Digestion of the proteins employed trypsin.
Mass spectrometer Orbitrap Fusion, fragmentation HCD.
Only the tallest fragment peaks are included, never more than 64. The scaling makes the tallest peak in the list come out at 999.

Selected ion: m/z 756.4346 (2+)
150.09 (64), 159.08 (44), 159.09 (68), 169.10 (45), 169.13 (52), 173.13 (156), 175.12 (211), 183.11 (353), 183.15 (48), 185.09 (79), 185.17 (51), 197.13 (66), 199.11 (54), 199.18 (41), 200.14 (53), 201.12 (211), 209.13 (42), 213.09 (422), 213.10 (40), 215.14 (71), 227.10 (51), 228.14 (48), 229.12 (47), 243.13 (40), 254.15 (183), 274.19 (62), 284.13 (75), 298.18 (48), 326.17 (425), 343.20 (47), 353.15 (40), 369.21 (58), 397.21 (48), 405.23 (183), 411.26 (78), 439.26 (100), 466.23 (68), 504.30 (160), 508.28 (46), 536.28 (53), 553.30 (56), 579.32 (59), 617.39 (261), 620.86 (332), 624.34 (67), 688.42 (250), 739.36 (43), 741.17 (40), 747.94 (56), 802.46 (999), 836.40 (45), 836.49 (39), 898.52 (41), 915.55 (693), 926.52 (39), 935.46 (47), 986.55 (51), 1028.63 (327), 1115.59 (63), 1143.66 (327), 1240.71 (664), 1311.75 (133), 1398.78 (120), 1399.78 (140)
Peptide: ISAPDLLNALVMVR
Posterior probability: 99%
Chemical formula: C67H118N18O19S; Monoisotopic mass: 1510.8541 Da; Mass error: +0.3 ppm; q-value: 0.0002
Peak annotations: int. SA = 159.08, int. AP = 169.10, a2 = 173.13, y1 = 175.12, b2-H2O = 183.11, int. PD-CO = 185.09, int. LN-CO = 200.14, b2 = 201.12, int. PD = 213.09, int. LN = 228.14, int. DL = 229.12, b3-H2O = 254.15, y2 = 274.19, int. APD = 284.13, int. PDL = 326.17, b4 = 369.21, int. APDL = 397.21, y3 = 405.23, int. PDLL = 439.26, b5-H2O = 466.23, y4 = 504.30, int. PDLLN = 553.30, b6-H2O = 579.32, y5 = 617.39, y11²⁺ = 620.86, int. PDLLNA = 624.34, y6 = 688.42, y7 = 802.46, y8-NH3 = 898.52, y8 = 915.55, y9 = 1028.63, y10 = 1143.66, y11 = 1240.71, y12 = 1311.75, y13 = 1398.78, y13 isotope = 1399.78